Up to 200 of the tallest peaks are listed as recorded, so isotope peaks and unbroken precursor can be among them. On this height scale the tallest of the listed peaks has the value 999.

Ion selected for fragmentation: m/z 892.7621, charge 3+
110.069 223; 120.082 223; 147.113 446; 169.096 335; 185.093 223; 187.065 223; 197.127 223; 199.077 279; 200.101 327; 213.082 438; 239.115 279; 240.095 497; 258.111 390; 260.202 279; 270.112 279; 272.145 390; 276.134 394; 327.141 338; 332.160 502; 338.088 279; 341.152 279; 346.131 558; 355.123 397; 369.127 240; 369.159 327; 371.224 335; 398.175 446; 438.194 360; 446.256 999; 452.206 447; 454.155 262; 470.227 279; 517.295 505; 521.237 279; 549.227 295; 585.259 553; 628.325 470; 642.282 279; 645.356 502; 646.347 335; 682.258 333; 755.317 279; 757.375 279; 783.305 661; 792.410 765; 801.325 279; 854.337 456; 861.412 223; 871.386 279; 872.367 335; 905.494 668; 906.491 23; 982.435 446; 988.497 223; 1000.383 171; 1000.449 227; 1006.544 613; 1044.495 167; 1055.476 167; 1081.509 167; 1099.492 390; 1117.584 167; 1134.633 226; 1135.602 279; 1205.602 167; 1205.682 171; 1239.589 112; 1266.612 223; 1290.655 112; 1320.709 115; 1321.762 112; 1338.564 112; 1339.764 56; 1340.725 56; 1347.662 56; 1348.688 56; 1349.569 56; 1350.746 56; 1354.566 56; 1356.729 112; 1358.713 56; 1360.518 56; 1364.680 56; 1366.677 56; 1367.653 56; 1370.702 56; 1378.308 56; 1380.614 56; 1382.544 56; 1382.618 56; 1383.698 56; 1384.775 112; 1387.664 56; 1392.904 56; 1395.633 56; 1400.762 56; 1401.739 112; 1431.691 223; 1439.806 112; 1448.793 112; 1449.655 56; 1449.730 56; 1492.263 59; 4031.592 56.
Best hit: DPDSGIDTAQVEQDAQTLFQAGELK
Est. probability: 99%
Elemental formula: C113H178N30O45
Precursor error: +3.1 ppm
Intensity explained: 43%
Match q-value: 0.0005
Species: Oryctolagus cuniculus
Identified fragments:
* 446.26 = y4
* 792.41 = y7
* 905.49 = y8
* 783.31 = b8-H2O
* 1006.54 = y9
* 585.26 = b6
* 517.30 = y5
* 645.36 = y6
* 240.10 = int. AGE-H2O
* 628.33 = y6-NH3
* 854.34 = b9-H2O
* 147.11 = y1
* 258.11 = int. AGE
* 1099.49 = b11
* 371.22 = y3-H2O
* 872.37 = b9
* 682.26 = b7-H2O
* 260.20 = y2
* 470.23 = int. PDSGI
* 801.33 = b8
* 454.16 = b5-H2O
* 1134.63 = y10
* 120.08 = imm(F)
* 185.09 = a2
* 1431.69 = y13-NH3
* 1117.58 = y10-NH3
* 1338.56 = b13-H2O
* 906.49 = y8 iso1

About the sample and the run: Organism of origin: Oryctolagus cuniculus. The study asks whether 18 generations of selection for daily weight gain in a paternal rabbit line changed semen traits, the seminal plasma and sperm proteome, and fertility, by comparing two groups re-derived from vitrified embryos. These runs form a spectral library: a pool of seminal plasma from both groups, split into gel slices and run in data-dependent mode to support later SWATH quantification. Conditions of this sample: strain: paternal line R; material: seminal plasma; extract: 1D SDS-PAGE gel slices, in-gel trypsin digest. Digestion: trypsin. These spectra were measured on TripleTOF 5600.